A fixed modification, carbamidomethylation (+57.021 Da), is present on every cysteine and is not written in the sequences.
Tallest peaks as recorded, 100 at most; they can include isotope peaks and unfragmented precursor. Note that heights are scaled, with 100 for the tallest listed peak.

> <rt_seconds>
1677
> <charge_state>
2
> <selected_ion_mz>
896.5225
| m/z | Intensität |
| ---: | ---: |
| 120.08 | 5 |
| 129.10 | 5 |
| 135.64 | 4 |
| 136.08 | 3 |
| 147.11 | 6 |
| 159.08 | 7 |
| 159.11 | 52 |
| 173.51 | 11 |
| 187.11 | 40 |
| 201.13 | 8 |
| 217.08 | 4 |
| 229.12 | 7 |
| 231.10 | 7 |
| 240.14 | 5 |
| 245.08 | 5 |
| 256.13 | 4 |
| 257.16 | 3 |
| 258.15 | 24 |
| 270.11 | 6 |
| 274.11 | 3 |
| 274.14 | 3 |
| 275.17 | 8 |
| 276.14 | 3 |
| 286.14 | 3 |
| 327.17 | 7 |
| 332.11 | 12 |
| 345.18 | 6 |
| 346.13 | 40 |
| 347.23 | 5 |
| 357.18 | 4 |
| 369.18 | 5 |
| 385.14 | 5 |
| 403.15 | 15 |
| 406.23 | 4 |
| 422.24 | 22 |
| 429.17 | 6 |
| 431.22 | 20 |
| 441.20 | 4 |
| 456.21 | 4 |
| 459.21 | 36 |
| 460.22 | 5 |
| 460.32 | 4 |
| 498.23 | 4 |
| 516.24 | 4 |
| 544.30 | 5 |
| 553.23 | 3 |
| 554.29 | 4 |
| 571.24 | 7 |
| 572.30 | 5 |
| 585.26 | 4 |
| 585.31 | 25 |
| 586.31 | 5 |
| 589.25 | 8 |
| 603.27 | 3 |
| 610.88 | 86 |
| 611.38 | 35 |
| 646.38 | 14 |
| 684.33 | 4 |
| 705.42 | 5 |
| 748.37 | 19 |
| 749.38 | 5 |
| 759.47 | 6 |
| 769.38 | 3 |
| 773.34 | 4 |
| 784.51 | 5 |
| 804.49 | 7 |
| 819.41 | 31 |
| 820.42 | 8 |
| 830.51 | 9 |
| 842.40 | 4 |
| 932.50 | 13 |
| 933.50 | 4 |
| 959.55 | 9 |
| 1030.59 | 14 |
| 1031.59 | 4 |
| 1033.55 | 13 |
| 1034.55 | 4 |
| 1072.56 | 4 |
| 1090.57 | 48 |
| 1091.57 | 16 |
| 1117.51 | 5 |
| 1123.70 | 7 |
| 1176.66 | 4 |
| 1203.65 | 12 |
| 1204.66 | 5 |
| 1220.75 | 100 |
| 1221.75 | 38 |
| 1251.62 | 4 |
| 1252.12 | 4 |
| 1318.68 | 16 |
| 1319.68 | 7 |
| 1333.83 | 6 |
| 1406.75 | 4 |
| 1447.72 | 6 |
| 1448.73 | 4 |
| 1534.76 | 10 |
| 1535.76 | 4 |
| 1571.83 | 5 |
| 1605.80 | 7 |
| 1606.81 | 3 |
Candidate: TEDIIPPLEGIVIVQR - very likely, 90%
Formula: C81H138N20O25
Monoisotopic mass: 1791.0142 Da
Precursor error: +9.1 ppm
Protein match: Sulfite reductase [NADPH] subunit beta (MET5, P47169)
Position in protein: 1140-1155
Precursor neutral mass: 1791.030 Da
Order not fixed by the main ion series: T1-E2, P7-E9, G10-R16
Peak labels: b2 = 231.10, b3 = 346.13, a4 = 431.22, b4-H2O = 441.20, b4 = 459.21, b4 13C = 460.22, a5 = 544.30, b5-H2O = 554.29, b5 = 572.30, y11^2 = 610.88, y11^2 13C = 611.38, y7 = 784.51, y10 = 1123.70, y11 = 1220.75, y11 13C = 1221.75, y12 = 1333.83

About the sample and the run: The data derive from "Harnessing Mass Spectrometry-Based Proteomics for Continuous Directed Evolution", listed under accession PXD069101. The material is from Saccharomyces cerevisiae. Sample conditions: method: nano C18 LC, Orbitrap Fusion DDA, label-free. Digestion: trypsin. Spectra were acquired by HCD fragmentation.